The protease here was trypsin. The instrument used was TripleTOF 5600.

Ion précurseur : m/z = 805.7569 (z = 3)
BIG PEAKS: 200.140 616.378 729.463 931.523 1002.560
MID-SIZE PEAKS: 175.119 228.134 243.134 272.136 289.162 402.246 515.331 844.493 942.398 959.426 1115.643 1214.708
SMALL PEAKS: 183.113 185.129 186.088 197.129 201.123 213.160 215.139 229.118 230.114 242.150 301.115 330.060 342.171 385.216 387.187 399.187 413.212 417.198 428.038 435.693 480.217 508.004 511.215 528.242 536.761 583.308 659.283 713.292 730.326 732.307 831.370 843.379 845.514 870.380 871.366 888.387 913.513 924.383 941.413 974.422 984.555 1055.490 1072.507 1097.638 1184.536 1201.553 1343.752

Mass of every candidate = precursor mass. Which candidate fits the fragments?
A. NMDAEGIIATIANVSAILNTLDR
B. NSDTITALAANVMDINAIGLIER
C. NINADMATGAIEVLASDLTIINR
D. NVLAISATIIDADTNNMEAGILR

Choice C (NINADMATGAIEVLASDLTIINR). In terms of matched b and y ions, the counts are 3 for A, 3 for B, 22 for C and 1 for D.

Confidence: high
Assigned peaks: 1002.560 (y9) | 931.523 (y8) | 729.463 (y6) | 200.140 (a2) | 616.378 (y5) | 1115.643 (y10) | 402.246 (y3) | 515.331 (y4) | 844.493 (y7) | 228.134 (b2) | 959.426 (b10) | 175.119 (y1) | 289.162 (y2) | 942.398 (b10-NH3) | 1214.708 (y11) | 272.136 (y2-NH3) | 243.134 (int IE) | 186.088 (int NA) | 1201.553 (b12) | 888.387 (b9) | 984.555 (y9-H2O) | 1343.752 (y12) | 941.413 (b10-H2O) | 385.216 (y3-NH3) | 215.139 (int LT) | 301.115 (int NAD) | 713.292 (b7-NH3) | 201.123 (int EV-CO) | 185.129 (int AI) | 528.242 (b5) | 730.326 (b7) | 659.283 (b6) | 413.212 (b4) | 1097.638 (y10-H2O) | 229.118 (int EV) | 1055.490 (b11-NH3) | 242.150 (int GAI) | 1072.507 (b11) | 871.366 (b9-NH3) | 197.129 (int LT-H2O) | 1184.536 (b12-NH3) | 213.160 (int VL) | 230.114 (int ATG) | 913.513 (y8-H2O) | 511.215 (b5-NH3) | 870.380 (b9-H2O) | 831.370 (b8) | 417.198 (int SDLT) | 387.187 (int LASD)